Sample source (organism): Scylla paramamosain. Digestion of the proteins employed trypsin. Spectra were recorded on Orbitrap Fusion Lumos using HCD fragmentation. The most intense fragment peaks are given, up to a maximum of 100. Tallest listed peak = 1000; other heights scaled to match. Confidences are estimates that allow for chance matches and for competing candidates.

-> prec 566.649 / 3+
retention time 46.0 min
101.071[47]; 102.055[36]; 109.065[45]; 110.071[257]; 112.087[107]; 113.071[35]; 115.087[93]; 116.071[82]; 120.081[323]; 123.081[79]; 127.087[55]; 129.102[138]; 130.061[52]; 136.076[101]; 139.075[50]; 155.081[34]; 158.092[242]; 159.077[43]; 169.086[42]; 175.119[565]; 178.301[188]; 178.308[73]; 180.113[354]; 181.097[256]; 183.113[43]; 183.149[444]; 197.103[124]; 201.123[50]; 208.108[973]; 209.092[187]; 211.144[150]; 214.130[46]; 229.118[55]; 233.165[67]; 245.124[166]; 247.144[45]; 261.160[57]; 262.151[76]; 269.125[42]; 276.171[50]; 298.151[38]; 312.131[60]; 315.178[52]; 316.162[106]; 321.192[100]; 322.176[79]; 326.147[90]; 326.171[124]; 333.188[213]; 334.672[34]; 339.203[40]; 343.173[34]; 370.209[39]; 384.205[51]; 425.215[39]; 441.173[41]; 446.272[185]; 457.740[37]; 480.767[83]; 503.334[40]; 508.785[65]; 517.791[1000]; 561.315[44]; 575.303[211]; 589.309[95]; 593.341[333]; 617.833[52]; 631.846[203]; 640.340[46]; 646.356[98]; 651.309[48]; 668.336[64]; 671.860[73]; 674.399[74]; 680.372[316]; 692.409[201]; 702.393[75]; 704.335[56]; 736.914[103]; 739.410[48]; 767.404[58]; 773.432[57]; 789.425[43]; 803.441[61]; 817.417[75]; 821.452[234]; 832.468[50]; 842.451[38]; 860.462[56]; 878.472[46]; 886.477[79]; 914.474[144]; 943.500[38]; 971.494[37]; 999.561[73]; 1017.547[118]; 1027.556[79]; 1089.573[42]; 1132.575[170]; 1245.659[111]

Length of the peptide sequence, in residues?
15 residues in total.

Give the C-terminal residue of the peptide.
Arginine, written R.

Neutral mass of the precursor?
Evaluating 3 × (m/z − 1.00728) gives 1696.925 Da.

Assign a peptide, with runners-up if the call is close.
QPLPLN[+0.9840]GREVFIASR, probability 0.99

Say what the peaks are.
{"101.071": "a1", "102.055": "immonium E", "112.087": "immonium R-NH3", "120.081": "immonium F", "158.092": "y1-NH3", "159.077": "internal AS", "175.119": "y1", "183.149": "internal PL-CO", "201.123": "internal LN[+0.9840]-CO", "208.108": "b2-H2O", "209.092": "b2-NH3", "211.144": "internal PL", "214.130": "internal GR", "229.118": "internal LN[+0.9840]", "233.165": "internal FI-CO", "245.124": "y2-NH3", "247.144": "internal VF", "261.160": "internal FI", "262.151": "y2", "315.178": "y3-H2O", "316.162": "y3-NH3", "321.192": "b3-H2O", "322.176": "b3-NH3", "326.171": "internal PLN[+0.9840]", "333.188": "y3", "339.203": "b3", "343.173": "internal GRE", "446.272": "y4", "480.767": "y8-NH3^2+", "508.785": "y9-H2O^2+", "517.791": "y9^2+", "575.303": "y10^2+", "593.341": "y5", "617.833": "b11-H2O^2+", "631.846": "y11^2+", "646.356": "b6-H2O", "668.336": "internal PLN[+0.9840]GRE", "671.860": "y12-NH3^2+", "674.399": "y6-H2O", "680.372": "y12^2+", "692.409": "y6", "736.914": "y13^2+", "803.441": "y7-H2O", "821.452": "y7", "860.462": "b8-NH3", "1017.547": "y9-NH3", "1132.575": "y10-NH3", "1245.659": "y11-NH3"}

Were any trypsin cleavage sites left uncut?
The missed-cleavage count is 1, with no cut after R8.

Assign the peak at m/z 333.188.
m/z 333.188 is y3: the last 3 residues (ASR), charge 1+.

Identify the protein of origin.
Carbonic anhydrase (O3P69_006338, A0AAW0U2T6), residues 436 to 450.

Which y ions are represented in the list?
y1, y2, y3, y4, y5, y6, y7, y9, y10, y11, y12 and y13.